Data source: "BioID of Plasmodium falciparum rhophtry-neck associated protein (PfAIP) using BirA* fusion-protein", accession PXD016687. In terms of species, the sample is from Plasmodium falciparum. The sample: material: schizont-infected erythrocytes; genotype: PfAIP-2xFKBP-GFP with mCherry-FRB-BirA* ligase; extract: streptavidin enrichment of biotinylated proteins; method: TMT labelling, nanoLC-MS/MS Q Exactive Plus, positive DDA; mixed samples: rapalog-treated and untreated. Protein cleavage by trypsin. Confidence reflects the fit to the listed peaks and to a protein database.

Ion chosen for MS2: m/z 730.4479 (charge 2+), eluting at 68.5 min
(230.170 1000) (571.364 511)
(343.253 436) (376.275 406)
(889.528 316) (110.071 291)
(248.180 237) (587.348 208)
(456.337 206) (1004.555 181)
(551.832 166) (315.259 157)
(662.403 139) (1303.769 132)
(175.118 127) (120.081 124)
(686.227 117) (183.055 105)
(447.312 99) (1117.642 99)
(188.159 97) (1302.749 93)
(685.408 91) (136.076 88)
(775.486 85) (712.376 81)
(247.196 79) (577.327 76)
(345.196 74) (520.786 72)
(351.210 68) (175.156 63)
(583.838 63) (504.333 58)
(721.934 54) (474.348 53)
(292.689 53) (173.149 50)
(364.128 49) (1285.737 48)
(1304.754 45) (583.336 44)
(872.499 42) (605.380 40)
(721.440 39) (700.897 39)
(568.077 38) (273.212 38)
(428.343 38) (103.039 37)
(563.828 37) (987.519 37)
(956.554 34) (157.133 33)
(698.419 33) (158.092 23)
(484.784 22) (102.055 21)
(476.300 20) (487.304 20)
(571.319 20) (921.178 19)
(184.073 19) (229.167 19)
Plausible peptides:
1. (tmt)-LIN(deam)NIGTQK(tmt) (prob. 99%)
Modifications: a TMT 6/10/11-plex tag on the N-terminus, deamidation on N3 and a TMT 6/10/11-plex tag on K9
Molecular formula: C59[13C]8H116N14[15N]2O19
Precursor mass error: +0.0 ppm
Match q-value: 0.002
From protein: Phosphoinositide-binding protein, putative (PF3D7_0704400, Q8IC26)
Protein positions: 121-129
Organism: Plasmodium falciparum
Precursor neutral mass: 1458.881 Da
Order not shown by the fragments: none
Marked peaks:
230.170,tag ion
315.259,a1
343.253,b1
376.275,y1
428.343,a2
456.337,b2
487.304,y2-NH3
504.333,y2
571.364,b3
605.380,y3
662.403,y4
685.408,b4
721.440,precursor-H2O++
721.934,precursor-NH3++
775.486,y5
872.499,y6-NH3
889.528,y6
956.554,b7
1004.555,y7
1117.642,y8